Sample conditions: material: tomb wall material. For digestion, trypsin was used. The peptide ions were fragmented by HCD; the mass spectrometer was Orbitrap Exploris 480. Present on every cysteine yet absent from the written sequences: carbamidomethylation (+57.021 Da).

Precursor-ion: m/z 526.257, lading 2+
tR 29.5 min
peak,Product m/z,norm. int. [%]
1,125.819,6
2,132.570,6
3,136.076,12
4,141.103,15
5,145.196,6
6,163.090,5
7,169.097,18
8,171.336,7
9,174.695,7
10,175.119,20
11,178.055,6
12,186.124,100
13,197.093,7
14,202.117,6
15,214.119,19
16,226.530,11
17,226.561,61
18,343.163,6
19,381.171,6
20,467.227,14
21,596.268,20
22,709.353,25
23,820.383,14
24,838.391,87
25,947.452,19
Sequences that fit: {"NVELEYER": "85%", "something unlisted": "15%"}
PTMs: none; Calculated monoisotopic mass: 1050.4982 Da; Precursor neutral mass: 1050.499 Da
Interpreted peaks:
m/z 186.124: a2
m/z 838.391: y6
m/z 709.353: y5
m/z 175.119: y1
m/z 596.268: y4
m/z 214.119: b2
m/z 820.383: y6-H2O
m/z 467.227: y3
m/z 136.076: immonium Y
m/z 197.093: b2-NH3
m/z 343.163: b3